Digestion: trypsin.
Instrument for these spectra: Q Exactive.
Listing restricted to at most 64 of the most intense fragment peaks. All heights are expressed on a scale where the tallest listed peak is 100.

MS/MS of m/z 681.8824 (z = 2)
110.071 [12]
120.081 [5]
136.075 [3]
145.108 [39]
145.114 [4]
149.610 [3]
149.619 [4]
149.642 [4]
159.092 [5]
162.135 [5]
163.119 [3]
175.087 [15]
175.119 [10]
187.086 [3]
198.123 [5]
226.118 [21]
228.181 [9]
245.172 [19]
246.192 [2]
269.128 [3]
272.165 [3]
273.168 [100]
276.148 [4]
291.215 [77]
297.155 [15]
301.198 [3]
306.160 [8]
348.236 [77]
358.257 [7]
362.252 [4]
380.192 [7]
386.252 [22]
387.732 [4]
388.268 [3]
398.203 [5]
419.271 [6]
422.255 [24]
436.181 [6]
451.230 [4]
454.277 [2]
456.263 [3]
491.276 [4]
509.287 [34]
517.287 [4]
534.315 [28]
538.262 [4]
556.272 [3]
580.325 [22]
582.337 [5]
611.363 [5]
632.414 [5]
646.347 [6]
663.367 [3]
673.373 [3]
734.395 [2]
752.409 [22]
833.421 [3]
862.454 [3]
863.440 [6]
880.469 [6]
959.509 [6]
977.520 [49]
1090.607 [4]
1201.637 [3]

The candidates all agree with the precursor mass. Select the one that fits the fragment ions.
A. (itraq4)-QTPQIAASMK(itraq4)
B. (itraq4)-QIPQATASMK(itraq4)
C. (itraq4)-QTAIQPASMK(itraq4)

The answer is (itraq4)-QIPQATASMK(itraq4), option B.

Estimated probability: 99%
Peak annotations: cleaved tag at 145.108; int. PQ-CO at 198.123; int. PQ at 226.118; a1 at 245.172; b1 at 273.168; y1 at 291.215; int. PQA at 297.155; a2 at 358.257; b2 at 386.252; int. PQAT at 398.203; y2 at 422.255; y3-H2O at 491.276; y3 at 509.287; int. PQATAS at 556.272; y4 at 580.325; b4 at 611.363; y5-H2O at 663.367; precursor-NH3 2+ at 673.373; y6-H2O at 734.395; y6 at 752.409; y7-H2O at 862.454; y7-NH3 at 863.440; y7 at 880.469; y8-H2O at 959.509; y8 at 977.520; y9 at 1090.607